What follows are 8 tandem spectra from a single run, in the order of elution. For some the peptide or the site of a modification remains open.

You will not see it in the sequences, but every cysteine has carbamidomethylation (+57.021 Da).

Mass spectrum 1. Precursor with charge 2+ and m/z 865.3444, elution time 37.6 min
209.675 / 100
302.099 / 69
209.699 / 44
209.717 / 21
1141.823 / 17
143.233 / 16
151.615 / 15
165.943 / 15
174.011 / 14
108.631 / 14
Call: not identified

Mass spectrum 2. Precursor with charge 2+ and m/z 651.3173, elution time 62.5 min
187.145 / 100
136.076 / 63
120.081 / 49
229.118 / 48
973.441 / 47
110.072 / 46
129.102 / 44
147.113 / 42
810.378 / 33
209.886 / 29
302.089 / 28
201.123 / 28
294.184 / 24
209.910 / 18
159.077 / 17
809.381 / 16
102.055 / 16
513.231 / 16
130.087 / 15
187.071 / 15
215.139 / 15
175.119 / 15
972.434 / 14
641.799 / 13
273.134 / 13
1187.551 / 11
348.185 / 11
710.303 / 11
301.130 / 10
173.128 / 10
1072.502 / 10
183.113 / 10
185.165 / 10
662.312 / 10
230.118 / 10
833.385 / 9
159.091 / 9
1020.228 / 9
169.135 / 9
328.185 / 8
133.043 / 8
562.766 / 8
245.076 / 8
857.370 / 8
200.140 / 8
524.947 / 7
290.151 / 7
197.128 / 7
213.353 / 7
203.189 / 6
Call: unidentified

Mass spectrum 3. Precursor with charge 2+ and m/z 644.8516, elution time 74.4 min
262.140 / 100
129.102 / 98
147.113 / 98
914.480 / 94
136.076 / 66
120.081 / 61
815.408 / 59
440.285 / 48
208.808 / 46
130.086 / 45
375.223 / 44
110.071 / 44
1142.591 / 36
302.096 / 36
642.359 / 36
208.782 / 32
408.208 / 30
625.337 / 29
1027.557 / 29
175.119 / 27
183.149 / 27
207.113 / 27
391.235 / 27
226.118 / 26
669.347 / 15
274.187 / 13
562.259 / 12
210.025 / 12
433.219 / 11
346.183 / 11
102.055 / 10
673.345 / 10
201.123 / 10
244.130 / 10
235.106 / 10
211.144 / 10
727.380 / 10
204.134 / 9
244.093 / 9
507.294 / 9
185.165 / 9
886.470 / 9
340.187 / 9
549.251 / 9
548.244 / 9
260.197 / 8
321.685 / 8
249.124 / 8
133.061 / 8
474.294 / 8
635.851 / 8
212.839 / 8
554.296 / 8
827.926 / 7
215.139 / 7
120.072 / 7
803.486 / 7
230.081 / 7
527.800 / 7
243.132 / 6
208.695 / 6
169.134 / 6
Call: no peptide assigned

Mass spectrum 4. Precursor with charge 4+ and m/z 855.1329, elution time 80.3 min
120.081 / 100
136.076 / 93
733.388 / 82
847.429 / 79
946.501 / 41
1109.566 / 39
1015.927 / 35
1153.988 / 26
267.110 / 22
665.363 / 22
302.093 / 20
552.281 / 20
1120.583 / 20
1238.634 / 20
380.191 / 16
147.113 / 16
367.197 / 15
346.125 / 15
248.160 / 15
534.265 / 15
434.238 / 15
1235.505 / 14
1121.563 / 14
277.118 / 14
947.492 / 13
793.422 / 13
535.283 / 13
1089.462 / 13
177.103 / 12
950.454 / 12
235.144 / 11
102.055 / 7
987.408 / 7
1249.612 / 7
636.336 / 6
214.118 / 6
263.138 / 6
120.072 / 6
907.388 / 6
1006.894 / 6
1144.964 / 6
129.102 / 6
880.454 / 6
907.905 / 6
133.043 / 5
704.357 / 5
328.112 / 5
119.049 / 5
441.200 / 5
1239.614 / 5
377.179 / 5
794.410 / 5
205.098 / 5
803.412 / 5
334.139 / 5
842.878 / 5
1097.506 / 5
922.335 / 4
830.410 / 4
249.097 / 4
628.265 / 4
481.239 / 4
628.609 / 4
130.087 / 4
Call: no peptide assigned

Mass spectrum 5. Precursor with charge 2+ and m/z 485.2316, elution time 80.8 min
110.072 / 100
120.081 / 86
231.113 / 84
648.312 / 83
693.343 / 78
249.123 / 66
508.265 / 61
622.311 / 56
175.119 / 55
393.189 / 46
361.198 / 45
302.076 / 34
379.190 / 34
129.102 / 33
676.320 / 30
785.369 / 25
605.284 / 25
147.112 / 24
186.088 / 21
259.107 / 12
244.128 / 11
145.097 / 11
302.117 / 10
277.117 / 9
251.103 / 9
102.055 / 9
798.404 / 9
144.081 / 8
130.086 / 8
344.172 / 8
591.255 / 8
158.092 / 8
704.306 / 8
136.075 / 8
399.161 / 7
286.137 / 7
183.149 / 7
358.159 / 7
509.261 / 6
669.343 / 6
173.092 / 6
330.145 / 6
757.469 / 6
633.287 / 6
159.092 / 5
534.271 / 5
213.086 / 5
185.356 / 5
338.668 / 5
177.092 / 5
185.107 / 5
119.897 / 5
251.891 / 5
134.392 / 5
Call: EFANFWR [fairly confident, 90%]
Identified fragments:
y1 175.119
y2 361.198
y3 508.265
y4 622.311
y5 693.343
b2 277.117
y1-NH3 158.092
y2-NH3 344.172
y4-NH3 605.284
y5-NH3 676.320
y5-NH3++ 338.668
b2-H2O 259.107
b3-H2O 330.145
b5-H2O 591.255
a1 102.055
a2 249.123
AN internal 186.088
imm F 120.081
imm W 159.092

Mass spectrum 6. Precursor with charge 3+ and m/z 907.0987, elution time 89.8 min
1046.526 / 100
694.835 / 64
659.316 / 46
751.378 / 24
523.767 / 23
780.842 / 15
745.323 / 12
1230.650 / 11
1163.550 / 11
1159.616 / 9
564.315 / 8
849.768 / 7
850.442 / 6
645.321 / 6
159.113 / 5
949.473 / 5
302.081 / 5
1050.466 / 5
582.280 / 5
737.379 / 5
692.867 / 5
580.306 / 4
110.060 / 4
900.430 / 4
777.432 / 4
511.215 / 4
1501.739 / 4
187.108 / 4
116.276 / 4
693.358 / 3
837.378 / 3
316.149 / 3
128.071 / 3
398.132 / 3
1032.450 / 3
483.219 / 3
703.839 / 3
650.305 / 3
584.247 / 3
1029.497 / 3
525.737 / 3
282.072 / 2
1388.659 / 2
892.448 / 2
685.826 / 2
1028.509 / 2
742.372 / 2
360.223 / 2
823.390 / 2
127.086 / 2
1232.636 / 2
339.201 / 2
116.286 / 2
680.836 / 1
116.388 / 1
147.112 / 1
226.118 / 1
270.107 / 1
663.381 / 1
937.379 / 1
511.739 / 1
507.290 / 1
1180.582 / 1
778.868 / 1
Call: not identified

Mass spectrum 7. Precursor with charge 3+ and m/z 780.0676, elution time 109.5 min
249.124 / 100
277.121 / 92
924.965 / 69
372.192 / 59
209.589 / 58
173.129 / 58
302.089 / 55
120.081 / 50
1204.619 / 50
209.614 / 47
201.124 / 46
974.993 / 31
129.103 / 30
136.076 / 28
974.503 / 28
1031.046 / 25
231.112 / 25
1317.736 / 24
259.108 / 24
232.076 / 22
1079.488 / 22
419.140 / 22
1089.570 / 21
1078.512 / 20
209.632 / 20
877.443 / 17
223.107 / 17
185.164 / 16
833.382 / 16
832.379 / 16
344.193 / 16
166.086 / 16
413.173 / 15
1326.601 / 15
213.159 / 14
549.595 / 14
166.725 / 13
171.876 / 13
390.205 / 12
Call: none found

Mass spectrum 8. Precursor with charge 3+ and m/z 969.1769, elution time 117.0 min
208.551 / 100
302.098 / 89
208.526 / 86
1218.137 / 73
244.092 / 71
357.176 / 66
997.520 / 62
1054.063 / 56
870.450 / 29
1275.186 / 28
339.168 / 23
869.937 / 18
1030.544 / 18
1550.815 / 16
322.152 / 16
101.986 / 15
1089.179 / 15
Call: none found

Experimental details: The sample under study is from Arabidopsis thaliana. Atlas of the proteome and phosphoproteome of 30 tissues of Arabidopsis thaliana Col-0, with protein complex profiling by size-exclusion chromatography in leaf, flower and root, and a seed protein chase experiment with cycloheximide or MG132 over 8 to 24 h. Each sample was deeply fractionated offline, so runs are fractions of samples. Sample conditions: strain: Columbia-0; genotype: wild type. Proteolysis was carried out with trypsin. MS/MS on Q Exactive HF, fragmentation by HCD.